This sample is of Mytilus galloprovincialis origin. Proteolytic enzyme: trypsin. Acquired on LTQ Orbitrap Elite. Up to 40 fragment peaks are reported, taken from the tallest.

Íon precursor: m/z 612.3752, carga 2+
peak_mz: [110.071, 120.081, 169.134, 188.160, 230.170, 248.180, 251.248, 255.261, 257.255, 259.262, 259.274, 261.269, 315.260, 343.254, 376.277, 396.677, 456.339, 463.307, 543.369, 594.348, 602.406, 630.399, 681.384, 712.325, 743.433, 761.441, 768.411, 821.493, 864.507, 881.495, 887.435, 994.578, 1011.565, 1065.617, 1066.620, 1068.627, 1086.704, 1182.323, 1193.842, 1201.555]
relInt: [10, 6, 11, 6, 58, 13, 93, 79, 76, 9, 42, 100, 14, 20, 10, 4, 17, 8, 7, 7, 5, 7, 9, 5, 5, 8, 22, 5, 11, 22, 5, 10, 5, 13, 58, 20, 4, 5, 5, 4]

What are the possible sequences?
[TMT6plex]-ILSSMSK[TMT6plex]
Conf.: high, 99%
Next best: none found

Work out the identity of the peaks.
whole tag = 230.170 | a1 = 315.260 | b1 = 343.254 | y1 = 376.277 | b2 = 456.339 | y2 = 463.307 | b3 = 543.369 | y3 = 594.348 | a4 = 602.406 | b4 = 630.399 | y4 = 681.384 | b5-H2O = 743.433 | b5 = 761.441 | y5 = 768.411 | y6 = 881.495

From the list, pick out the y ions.
y1, y2, y3, y4, y5 and y6.

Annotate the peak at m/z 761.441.
For m/z 761.441, the assignment is b5: the first 5 residues (ILSSM), charge 1+.